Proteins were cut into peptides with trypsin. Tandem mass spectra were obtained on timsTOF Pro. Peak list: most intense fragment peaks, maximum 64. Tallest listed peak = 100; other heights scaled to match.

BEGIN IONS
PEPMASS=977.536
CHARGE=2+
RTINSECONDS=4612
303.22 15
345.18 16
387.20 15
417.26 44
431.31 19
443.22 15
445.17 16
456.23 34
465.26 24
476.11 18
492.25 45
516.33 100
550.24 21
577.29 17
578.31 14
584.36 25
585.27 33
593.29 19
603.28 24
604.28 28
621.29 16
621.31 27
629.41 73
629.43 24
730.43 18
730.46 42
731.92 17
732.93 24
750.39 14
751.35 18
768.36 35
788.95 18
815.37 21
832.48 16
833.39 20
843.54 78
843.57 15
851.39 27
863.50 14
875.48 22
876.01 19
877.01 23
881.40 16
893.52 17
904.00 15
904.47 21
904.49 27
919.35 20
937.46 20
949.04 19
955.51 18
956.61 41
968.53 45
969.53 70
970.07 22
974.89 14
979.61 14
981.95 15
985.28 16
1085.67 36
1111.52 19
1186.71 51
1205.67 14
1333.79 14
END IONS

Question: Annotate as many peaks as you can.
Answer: y(2) +RK at 303.22, y(3) +N at 417.26, y(4) +V at 516.33, y(5) +L at 629.41, y(6) +T at 730.46, y(7) +L at 843.54, y(8) +L at 956.61, y(9) +E at 1085.67, y(10) +T at 1186.71, y(11) +F at 1333.79, y(12)(2+) +E at 731.92, y(15)(2+) +SSL at 875.48, y(16)(2+) +G at 904.00, b(5) at 492.25, b(6) +E at 621.29, b(7) +F at 768.36, b(10) +TEL at 1111.52, b(16)(2+) at 904.49, b(6)-18 at 603.28, b(8)-18 at 851.39, prec-18(2+) at 968.53, int(GSSL) at 345.18

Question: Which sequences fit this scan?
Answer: FGSSLEFTELLTLVNRK
Certainty: high
Other possibilities: none

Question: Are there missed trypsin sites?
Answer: Missed sites: 1, after R16.

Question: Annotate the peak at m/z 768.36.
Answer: That's b(7) at m/z 768.36, in other words the first 7 residues (FGSSLEF), charge 1+.

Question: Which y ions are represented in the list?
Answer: y2, y3, y4, y5, y6, y7, y8, y9, y10, y11, y12, y15 and y16.